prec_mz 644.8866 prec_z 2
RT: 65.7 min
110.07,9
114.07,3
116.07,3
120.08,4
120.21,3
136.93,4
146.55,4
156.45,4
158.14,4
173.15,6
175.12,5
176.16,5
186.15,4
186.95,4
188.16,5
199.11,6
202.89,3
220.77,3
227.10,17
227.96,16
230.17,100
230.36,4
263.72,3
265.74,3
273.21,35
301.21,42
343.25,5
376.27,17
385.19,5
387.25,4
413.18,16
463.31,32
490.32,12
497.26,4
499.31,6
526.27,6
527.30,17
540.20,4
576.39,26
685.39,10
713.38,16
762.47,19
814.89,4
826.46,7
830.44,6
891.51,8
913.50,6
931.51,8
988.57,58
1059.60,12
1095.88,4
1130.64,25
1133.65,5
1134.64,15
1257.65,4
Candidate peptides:
  [TMT6plex]-APEWLSK[TMT6plex] [99%]
Modifications: a TMT 6/10/11-plex tag on the N-terminus and a TMT 6/10/11-plex tag on K7; Matched intensity: 67%; Bond coverage: 6 of 6; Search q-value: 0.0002; Neutral mass: 1287.759 Da
Peak annotations: 376.27 y1, 463.31 y2, 576.39 y3, 762.47 y4, 891.51 y5, 988.57 y6, 301.21 b1, 527.30 b3, 713.38 b4, 826.46 b5, 913.50 b6, 273.21 a1, 499.31 a3, 685.39 a4, 199.11 int. PE-CO, 227.10 int. PE, 413.18 int. PEW, 526.27 int. PEWL, 230.17 tag ion

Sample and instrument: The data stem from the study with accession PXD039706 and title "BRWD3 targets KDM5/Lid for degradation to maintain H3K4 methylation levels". Species sampled: Drosophila melanogaster. Experimental condition: material: embryos; time: 18-24 h after egg laying; extract: anti-HA immunoprecipitation; mixed conditions: BRWD3-HA IP and Oregon-R control IP, 3 replicates each. Protease for the digest: trypsin. The instrument in this experiment was Orbitrap Fusion; ions were fragmented by HCD.